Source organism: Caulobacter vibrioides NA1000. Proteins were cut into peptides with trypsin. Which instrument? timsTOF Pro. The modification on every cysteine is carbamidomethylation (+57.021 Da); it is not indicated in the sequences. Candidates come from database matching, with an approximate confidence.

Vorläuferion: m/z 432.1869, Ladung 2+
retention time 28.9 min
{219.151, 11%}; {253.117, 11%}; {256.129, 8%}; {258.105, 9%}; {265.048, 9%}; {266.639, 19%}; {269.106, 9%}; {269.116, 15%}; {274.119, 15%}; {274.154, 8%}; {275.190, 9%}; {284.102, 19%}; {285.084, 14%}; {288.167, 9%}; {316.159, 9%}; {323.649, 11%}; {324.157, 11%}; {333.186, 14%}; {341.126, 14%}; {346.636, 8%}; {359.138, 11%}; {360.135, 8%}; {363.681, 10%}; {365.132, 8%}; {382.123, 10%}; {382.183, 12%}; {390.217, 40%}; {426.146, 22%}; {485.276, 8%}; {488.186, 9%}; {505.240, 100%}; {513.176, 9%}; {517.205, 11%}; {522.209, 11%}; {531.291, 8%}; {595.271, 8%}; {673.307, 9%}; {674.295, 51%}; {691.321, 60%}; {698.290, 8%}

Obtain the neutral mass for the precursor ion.
The m/z less the proton mass (1.00728), all multiplied by 2, is 862.359 Da.

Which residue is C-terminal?
That is lysine (K).

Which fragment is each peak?
y2 333.186
y3 390.217
y4 505.240
y5 691.321
b3 359.138
y5-NH3 674.295
b3-H2O 341.126
b5-H2O 513.176

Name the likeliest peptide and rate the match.
GDWN[Deamidated]GWK
Certainty: fairly confident, 95%